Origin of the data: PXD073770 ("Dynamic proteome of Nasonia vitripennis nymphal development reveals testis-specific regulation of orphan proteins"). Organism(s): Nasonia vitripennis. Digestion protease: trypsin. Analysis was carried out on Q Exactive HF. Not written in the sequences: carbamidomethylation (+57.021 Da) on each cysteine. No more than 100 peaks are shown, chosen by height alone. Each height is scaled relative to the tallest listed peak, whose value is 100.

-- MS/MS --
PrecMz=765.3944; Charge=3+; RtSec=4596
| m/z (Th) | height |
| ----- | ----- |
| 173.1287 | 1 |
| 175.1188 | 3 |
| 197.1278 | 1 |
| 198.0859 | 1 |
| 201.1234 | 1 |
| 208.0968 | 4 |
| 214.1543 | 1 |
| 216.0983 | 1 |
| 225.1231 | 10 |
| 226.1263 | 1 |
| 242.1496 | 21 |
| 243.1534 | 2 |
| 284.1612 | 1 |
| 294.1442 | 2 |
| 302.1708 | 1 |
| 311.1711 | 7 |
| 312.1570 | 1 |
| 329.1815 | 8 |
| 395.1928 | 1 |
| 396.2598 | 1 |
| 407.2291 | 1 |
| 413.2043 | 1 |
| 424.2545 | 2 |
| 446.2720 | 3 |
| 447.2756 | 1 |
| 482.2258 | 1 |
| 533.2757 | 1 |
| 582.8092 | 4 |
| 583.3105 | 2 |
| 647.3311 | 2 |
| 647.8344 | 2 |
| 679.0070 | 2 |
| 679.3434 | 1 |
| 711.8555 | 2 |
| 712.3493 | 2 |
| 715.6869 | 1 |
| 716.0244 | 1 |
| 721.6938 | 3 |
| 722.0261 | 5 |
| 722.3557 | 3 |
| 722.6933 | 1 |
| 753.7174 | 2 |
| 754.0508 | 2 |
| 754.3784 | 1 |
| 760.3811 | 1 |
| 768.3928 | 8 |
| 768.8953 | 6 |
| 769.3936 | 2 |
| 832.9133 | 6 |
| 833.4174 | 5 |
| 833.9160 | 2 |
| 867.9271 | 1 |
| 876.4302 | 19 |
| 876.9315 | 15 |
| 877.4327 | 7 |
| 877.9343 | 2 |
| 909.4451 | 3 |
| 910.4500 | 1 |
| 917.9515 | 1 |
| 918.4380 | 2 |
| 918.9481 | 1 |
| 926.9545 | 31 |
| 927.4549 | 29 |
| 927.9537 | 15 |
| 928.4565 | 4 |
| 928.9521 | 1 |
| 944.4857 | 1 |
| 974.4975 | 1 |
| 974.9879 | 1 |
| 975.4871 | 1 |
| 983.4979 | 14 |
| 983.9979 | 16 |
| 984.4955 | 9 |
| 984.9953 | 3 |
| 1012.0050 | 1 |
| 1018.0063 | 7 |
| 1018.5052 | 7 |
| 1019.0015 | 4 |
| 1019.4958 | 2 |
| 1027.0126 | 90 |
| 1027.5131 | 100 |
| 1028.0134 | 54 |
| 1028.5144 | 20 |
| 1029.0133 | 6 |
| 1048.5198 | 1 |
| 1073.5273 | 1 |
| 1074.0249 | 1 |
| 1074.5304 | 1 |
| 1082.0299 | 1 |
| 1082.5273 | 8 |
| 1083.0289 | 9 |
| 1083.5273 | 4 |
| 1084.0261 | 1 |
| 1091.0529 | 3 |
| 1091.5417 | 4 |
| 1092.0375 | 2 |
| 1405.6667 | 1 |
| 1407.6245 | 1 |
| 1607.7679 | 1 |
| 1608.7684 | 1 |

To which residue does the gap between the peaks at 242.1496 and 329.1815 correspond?
The spacing comes out at 87.0319. That corresponds to serine (S), residue mass 87.0320.

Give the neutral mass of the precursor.
Take the m/z, subtract 1.00728, multiply what remains by 3, and you get 2293.161 Da.

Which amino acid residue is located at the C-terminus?
Arginine, written R.

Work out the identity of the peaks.
- y1, 175.1188
- y4, 446.2720
- y8, 909.4451
- y9(2+), 533.2757
- y10(2+), 582.8092
- y11(2+), 647.3311
- y12(2+), 711.8555
- y13(2+), 768.3928
- y14(2+), 832.9133
- y15(2+), 876.4302
- y16(2+), 926.9545
- y17(2+), 983.4979
- y18(2+), 1027.0126
- b2, 242.1496
- b3, 329.1815
- y9-17, 1048.5198
- y12-17, 1405.6667
- y16-18(2+), 917.9515
- y16-17(2+), 918.4380
- y17-18(2+), 974.4975
- y18-18(2+), 1018.0063
- y19-18(2+), 1082.0299
- y19-17(2+), 1082.5273
- b2-17, 225.1231
- b3-18, 311.1711
- b3-17, 312.1570
- b4-18, 424.2545
- a2, 214.1543
- SL-28 internal, 173.1287
- QS-18 internal, 198.0859
- SL internal, 201.1234
- QS internal, 216.0983
- SLT-18 internal, 284.1612
- SLT internal, 302.1708
- b2-17 isotope, 226.1263
- b2 isotope, 243.1534
- y4 isotope, 447.2756
- y10(2+) isotope, 583.3105
- y11(2+) isotope, 647.8344
- y13(2+) isotope, 768.8953
- y13(2+) 2nd isotope, 769.3936
- y14(2+) isotope, 833.4174
- y14(2+) 2nd isotope, 833.9160
- y15(2+) isotope, 876.9315
- y15(2+) 2nd isotope, 877.4327
- y15(2+) 3rd isotope, 877.9343
- y8 isotope, 910.4500
- y16-17(2+) isotope, 918.9481
- y16(2+) isotope, 927.4549
- y16(2+) 2nd isotope, 927.9537
- y16(2+) 3rd isotope, 928.4565
- y17(2+) isotope, 983.9979
- y17(2+) 2nd isotope, 984.4955
- y17(2+) 3rd isotope, 984.9953
- y18-18(2+) isotope, 1018.5052
- y18-18(2+) 2nd isotope, 1019.0015
- y18-18(2+) 3rd isotope, 1019.4958
- y18(2+) isotope, 1027.5131
- y18(2+) 2nd isotope, 1028.0134
- y18(2+) 3rd isotope, 1028.5144
- y19-17(2+) isotope, 1083.0289
- y19-17(2+) 2nd isotope, 1083.5273
- y19-17(2+) 3rd isotope, 1084.0261

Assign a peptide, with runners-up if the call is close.
LQSLTSELEEVRGNYESALR
Estimated confidence: 0.99
Alternative assignments: none